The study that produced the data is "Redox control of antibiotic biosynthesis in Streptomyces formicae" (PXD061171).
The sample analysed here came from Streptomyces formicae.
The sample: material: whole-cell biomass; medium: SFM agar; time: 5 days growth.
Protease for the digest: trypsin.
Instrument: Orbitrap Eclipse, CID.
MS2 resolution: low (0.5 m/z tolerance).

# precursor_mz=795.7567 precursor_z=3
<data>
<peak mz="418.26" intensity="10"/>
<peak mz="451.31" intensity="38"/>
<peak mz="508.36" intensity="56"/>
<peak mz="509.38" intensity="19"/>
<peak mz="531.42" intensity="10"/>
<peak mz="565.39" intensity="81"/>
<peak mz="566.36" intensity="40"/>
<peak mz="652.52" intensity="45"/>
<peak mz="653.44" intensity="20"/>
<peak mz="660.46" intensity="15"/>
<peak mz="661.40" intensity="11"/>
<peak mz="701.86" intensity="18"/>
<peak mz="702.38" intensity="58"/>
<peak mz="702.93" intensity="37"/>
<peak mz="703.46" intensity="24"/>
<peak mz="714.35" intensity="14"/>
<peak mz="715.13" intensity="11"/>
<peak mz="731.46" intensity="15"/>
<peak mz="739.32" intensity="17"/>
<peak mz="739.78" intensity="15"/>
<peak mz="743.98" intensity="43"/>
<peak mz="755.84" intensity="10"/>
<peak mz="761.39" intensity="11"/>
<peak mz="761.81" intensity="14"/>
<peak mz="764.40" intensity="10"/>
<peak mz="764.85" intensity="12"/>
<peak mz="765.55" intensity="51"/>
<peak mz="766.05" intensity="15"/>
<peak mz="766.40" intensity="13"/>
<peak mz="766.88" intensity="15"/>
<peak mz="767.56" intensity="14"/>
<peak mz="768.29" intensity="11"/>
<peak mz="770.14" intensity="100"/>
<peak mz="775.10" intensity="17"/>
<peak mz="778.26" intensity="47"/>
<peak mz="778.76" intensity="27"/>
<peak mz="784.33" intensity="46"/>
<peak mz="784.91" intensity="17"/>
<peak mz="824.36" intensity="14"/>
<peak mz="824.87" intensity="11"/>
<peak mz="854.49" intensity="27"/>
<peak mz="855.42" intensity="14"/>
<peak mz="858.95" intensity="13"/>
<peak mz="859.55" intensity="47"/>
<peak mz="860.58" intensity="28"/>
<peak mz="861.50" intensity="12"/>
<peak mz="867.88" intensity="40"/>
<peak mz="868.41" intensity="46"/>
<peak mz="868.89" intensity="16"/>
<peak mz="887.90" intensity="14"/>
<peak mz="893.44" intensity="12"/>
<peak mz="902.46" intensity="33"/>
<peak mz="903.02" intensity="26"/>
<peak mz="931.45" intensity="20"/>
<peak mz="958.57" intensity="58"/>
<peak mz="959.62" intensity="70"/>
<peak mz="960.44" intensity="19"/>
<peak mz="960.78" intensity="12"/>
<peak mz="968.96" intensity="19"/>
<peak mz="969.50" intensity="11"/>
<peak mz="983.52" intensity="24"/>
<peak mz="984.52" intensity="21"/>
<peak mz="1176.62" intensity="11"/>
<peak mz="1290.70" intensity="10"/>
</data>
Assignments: 451.31: y1; 508.36: y2; 565.39: y3; 652.52: y4; 739.32: y5; 854.49: y6; 983.52: y7; 714.35: y11²⁺; 418.26: b1; 531.42: b2; 660.46: b3; 731.46: b4; 859.55: b6; 958.57: b7; 702.38: b11²⁺; 867.88: b14²⁺; 509.38: y2 13C; 566.36: y3 13C; 653.44: y4 13C; 855.42: y6 13C; 860.58: b6 13C
Interpretation: (+304.21)-LLEAGAVGC(+57.02)NLEDSSGGK(+304.21) (prob. 99%)
Mods: a TMTpro tag on the N-terminus, carbamidomethylation on C9 and a TMTpro tag on K18
Chemical formula: C88[13C]14H171N23[15N]4O35S
Error: -0.8 ppm
Source protein: Putative carboxyvinyl-carboxyphosphonate phosphorylmutase (KY5_4925c, A0A291QER4)
Protein positions: 100-117
Species: Streptomyces formicae
Residues whose order the peaks leave open: G5-A6, G8-L11